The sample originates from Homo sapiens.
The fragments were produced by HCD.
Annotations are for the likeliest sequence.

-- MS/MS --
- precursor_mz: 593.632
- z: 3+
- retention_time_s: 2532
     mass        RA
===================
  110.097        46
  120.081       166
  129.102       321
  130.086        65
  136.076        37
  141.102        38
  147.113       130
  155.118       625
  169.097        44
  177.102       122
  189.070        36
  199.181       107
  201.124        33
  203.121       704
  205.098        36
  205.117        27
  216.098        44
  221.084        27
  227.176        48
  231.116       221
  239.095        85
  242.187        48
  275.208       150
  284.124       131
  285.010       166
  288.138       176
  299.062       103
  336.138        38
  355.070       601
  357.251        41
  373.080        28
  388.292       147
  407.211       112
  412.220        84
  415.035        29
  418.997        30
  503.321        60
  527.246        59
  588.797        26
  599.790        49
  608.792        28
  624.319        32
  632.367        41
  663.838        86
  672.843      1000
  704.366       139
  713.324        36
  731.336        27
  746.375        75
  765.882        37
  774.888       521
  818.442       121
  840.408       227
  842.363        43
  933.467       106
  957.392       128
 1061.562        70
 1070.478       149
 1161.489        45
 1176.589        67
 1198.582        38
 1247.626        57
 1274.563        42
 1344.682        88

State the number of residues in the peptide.
It contains 15 residues.

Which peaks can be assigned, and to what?
147.113 y1 +K, 275.208 y2 +K, 388.292 y3 +I, 503.321 y4 +D, 632.367 y5 +E, 818.442 y6 +W, 933.467 y7 +D, 1061.562 y8 +K, 1176.589 y9 +D, 588.797 y9(2+), 1247.626 y10 +A, 624.319 y10(2+), 1344.682 y11 +P, 672.843 y11(2+), 746.375 y12(2+) +F, 774.888 y13(2+) +G, 840.408 y14(2+) +M, 231.116 b2 +VM, 288.138 b3 +G, 129.102 y1-H2O, 130.086 y1-NH3, 663.838 y11-H2O(2+), 765.882 y13-H2O(2+), 203.121 a2, 141.102 int(PA-CO), 169.097 int(PA), 177.102 int(GF-CO), 189.070 int(MG), 205.098 int(GF), 242.187 int(IK), 284.124 int(PAD), 336.138 int(MGF), 412.220 int(PADK), 527.246 int(PADKD), 713.324 int(PADKDW), 120.081 imm F

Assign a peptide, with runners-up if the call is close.
VMGFPADKDWEDIKK
ID confidence: 0.99

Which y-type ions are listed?
y1, y2, y3, y4, y5, y6, y7, y8, y9, y10, y11, y12, y13 and y14.